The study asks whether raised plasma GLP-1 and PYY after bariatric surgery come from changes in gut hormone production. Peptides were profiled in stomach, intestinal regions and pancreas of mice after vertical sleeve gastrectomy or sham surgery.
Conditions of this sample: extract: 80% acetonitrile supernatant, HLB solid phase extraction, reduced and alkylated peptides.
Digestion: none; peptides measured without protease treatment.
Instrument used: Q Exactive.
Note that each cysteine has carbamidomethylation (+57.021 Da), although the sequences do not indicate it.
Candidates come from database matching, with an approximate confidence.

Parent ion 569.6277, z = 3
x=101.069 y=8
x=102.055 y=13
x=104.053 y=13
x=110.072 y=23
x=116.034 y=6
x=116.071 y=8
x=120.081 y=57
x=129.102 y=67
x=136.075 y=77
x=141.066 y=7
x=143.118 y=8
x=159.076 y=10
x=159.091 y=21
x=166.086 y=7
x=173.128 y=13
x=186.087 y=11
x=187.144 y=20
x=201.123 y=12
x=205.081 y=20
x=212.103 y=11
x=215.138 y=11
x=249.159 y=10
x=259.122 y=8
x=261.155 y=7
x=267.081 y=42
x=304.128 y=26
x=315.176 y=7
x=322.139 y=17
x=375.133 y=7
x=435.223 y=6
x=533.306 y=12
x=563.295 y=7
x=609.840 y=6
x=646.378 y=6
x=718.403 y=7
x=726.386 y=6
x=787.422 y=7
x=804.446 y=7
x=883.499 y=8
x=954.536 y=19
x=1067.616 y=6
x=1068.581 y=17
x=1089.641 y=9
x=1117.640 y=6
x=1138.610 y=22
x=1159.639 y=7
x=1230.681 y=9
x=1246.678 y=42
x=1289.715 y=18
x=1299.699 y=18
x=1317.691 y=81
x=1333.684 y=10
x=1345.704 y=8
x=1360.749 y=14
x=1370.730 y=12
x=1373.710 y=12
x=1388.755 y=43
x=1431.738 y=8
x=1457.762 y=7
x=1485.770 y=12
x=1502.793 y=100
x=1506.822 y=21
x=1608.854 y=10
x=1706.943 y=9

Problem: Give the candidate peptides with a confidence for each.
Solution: ASYLDKVRALEAANAD, probability 0.99

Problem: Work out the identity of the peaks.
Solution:
205.081 → y2
159.076 → b2
322.139 → b3
435.223 → b4
1117.640 → b10
1246.678 → b11
1388.755 → b13
1502.793 → b14
787.422 → b15²⁺
116.034 → y1-H2O
141.066 → b2-H2O
304.128 → b3-H2O
1299.699 → b12-H2O
1370.730 → b13-H2O
1485.770 → b14-NH3
1089.641 → a10
1360.749 → a13
186.087 → AN internal
102.055 → imm E
136.075 → imm Y

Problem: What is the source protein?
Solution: Keratin, type I cytoskeletal 13 (Krt13, P08730), residues 108 to 123.

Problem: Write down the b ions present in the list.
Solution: b2, b3, b4, b10, b11, b13, b14 and b15.

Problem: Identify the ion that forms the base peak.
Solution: Ion b14 is the peak at m/z 1502.793: the first 14 residues (ASYLDKVRALEAAN), charge 1+.